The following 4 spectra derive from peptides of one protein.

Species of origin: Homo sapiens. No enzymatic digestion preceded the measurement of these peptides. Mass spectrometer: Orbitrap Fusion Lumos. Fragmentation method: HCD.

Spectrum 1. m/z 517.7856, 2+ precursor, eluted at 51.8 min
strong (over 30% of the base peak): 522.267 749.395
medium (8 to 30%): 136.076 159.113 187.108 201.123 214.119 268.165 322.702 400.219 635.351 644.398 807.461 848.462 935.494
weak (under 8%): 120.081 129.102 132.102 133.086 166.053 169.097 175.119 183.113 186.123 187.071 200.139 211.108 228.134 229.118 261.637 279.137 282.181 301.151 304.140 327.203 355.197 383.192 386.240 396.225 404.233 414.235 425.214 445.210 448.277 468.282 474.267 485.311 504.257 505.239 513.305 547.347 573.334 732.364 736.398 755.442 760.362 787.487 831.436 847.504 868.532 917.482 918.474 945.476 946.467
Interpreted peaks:
y(1) +R	175.119
y(3) +YS	425.214
y(4) +P	522.267
y(4)^2+	261.637
y(5) +I	635.351
y(6) +N	749.395
y(7) +V	848.462
y(8) +S	935.494
b(2) +VS	187.108
b(4) +VN	400.219
b(5) +I	513.305
y(4)-18	504.257
y(4)-17	505.239
y(6)-17	732.364
y(7)-17	831.436
y(8)-18	917.482
y(8)-17	918.474
b(2)-18	169.097
b(3)-18	268.165
b(4)-17	383.192
a(2)	159.113
a(5)	485.311
VN-28 internal	186.123
NI-28 internal	200.139
VN internal	214.119
NI internal	228.134
SVN internal	301.151
VNI internal	327.203
SVNI internal	414.235
immonium Y	136.076
ID: VSVNIPYSR (prob. 99%)
Looks chimeric with: EVYPVSLTK, charge 2, m/z 518.29; its peaks: b(2) 229.118, y(4) 448.277, y(5) 547.347, y(6) 644.398, y(7) 807.461

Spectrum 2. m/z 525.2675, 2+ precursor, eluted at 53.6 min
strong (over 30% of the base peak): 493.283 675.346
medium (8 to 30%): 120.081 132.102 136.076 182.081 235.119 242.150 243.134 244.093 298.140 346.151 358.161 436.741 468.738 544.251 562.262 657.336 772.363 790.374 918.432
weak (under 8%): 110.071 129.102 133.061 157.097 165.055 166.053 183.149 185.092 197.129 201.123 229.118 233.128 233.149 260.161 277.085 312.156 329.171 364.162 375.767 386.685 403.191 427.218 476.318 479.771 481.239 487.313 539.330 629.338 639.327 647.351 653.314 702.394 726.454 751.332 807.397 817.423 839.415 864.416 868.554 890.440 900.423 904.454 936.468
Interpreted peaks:
y(1) +L	132.102
y(2) +Q	260.161
b(2) +HP	235.119
b(3) +E	364.162
b(5) +PT	562.262
b(6) +L	675.346
b(7) +D	790.374
b(8) +Q	918.432
y(2)-18	242.150
y(2)-17	243.134
y(3)-17	358.161
b(3)-18	346.151
b(5)-18	544.251
b(6)-18	657.336
b(6)-18^2+	329.171
b(7)-18	772.363
b(7)-18^2+	386.685
b(8)-18	900.423
a(6)	647.351
a(8)	890.440
LD-28 internal	201.123
LD internal	229.118
DQ internal	244.093
PTLD internal	427.218
PEPTLD internal	653.314
immonium H	110.071
ID: HPEPTLDQL (prob. 99%)

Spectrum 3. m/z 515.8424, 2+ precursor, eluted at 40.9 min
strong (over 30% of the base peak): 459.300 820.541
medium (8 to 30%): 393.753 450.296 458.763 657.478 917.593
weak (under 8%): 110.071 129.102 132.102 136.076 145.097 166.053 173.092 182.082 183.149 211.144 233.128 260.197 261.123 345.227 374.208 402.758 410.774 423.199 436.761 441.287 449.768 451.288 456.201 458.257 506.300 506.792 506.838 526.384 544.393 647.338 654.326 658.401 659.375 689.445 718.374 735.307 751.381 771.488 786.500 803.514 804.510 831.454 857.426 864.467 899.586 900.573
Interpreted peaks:
y(1) +L	132.102
y(2) +K	260.197
y(4) +RK	544.393
y(5) +L	657.478
y(6) +Y	820.541
y(6)^2+	410.774
y(7) +P	917.593
y(7)^2+	459.300
b(2) +LP	211.144
b(3) +Y	374.208
b(6) +LRK	771.488
b(7) +K	899.586
b(7)^2+	450.296
y(4)-18	526.384
y(6)-17	803.514
y(7)-17	900.573
b(7)-18^2+	441.287
a(2)	183.149
precursor-18^2+	506.838
PY-28 internal	233.128
PY internal	261.123
PYLRK internal	658.401
PYLRKK internal	786.500
immonium Y	136.076
ID: LPYLRKKL (prob. 99%)

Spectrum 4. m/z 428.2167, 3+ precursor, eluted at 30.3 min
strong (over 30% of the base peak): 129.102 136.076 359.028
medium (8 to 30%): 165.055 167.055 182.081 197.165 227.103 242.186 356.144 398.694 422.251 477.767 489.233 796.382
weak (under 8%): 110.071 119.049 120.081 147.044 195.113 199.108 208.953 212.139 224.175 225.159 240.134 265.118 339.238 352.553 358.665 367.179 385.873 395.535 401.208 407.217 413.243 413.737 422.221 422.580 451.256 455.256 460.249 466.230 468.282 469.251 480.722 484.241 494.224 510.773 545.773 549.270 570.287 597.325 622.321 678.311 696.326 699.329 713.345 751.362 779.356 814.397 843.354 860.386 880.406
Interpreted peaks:
y(1) +Y	182.081
b(2) +KL	242.186
b(3) +P	339.238
b(4) +E	468.282
b(5) +E	597.325
b(7)^2+ +KT	413.737
b(8)^2+ +Q	477.767
y(2)-64	265.118
y(4)-64	494.224
y(5)-64	622.321
y(6)-64	751.362
y(7)-64	880.406
b(2)-18	224.175
b(2)-17	225.159
b(4)-17	451.256
b(8)-17^2+	469.251
PEE internal	356.144
PEEK internal	484.241
PEEKTQ internal	713.345
immonium Y	136.076
ID: KLPEEKTQM(ox)Y (prob. 99%)

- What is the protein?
  Aldehyde oxidase (AOX1, Q06278).

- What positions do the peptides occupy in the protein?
  LPYLRKKL (28-35), HPEPTLDQL (132-140), KLPEEKTQMY (325-334), VSVNIPYSR (412-420).

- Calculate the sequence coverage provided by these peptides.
  Residues covered: 36; residues in the protein: 1338; coverage: 3%.